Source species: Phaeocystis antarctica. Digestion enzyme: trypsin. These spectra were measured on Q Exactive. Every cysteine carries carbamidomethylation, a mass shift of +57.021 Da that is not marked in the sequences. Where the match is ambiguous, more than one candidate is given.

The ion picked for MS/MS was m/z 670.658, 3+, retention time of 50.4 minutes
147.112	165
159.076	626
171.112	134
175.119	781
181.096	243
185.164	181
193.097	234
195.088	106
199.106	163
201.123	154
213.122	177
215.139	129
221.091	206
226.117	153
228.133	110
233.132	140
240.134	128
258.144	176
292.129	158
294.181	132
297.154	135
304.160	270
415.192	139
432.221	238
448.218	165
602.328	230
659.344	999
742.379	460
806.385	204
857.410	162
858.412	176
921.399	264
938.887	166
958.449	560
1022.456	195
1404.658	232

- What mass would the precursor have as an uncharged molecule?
  2008.952 Da, found by subtracting 1.00728 from the m/z and multiplying the difference by 3.

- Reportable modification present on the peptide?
  Yes, specifically oxidation on M13.

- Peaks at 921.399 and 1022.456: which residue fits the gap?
  The distance between the peaks is 101.057, which fits the residue mass of threonine (T), 101.048.

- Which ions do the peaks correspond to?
  * 175.119 = y1
* 304.160 = y2
* 432.221 = y3
* 602.328 = y5
* 659.344 = y6
* 806.385 = y7
* 921.399 = y8
* 1022.456 = y9
* 1404.658 = y13
* 159.076 = b2
* 258.144 = b3
* 415.192 = y3-NH3
* 742.379 = y7-CH4SO
* 857.410 = y8-CH4SO
* 240.134 = b3-H2O
* 297.154 = b4-H2O
* 171.112 = internal-AV
* 181.096 = internal-PT-H2O
* 193.097 = internal-GY-CO
* 199.106 = internal-PT
* 215.139 = internal-TL
* 221.091 = internal-GY
* 226.117 = internal-QP
* 228.133 = internal-AVG
* 292.129 = internal-YQ
* 448.218 = internal-VGYQ
* 858.412 = y8-CH4SO isotope

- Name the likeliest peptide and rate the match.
  SAVGYQPTLATDM(+15.99)GGLQER (99%)

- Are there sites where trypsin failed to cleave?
  It has none.